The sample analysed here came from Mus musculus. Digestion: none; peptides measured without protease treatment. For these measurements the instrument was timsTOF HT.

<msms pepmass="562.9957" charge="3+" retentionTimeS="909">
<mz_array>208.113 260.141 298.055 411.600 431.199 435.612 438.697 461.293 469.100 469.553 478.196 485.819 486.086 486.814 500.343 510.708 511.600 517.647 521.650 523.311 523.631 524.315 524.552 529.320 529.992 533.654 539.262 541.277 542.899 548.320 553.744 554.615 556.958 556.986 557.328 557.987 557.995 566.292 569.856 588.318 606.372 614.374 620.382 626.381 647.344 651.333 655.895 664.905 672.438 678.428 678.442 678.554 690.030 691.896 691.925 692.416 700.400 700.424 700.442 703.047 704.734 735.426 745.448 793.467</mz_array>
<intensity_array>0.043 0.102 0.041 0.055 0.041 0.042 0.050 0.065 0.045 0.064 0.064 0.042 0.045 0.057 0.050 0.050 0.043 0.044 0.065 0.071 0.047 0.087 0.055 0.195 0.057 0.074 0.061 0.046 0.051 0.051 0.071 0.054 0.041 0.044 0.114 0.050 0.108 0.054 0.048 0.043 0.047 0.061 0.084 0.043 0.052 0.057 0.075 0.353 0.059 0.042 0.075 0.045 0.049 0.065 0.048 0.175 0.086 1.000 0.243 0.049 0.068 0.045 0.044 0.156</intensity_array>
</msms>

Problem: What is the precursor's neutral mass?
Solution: In daltons, 1685.965, from (m/z − 1.00728) × 3.

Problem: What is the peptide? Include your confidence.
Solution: TWATKELRKLKNQA
Probability correct: 99%
Alternative assignments: none

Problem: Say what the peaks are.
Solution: y8++ = 485.819, y11++ +TKE = 664.905, y12++ +A = 700.424, y13++ +W = 793.467, b5 = 588.318, b10++ = 614.374, b11++ +K = 678.428, b12++ +N = 735.426, y11-H2O++ = 655.895, y12-NH3++ = 691.896, a2 = 260.141, precursor-H2O+++ = 556.986, precursor-NH3+++ = 557.328

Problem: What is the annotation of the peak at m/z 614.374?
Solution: mz=614.374; ion=b10++; description=the first 10 residues (TWATKELRKL), charge 2+

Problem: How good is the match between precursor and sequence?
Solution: Calc. m/z 562.9932, error +4.5 ppm.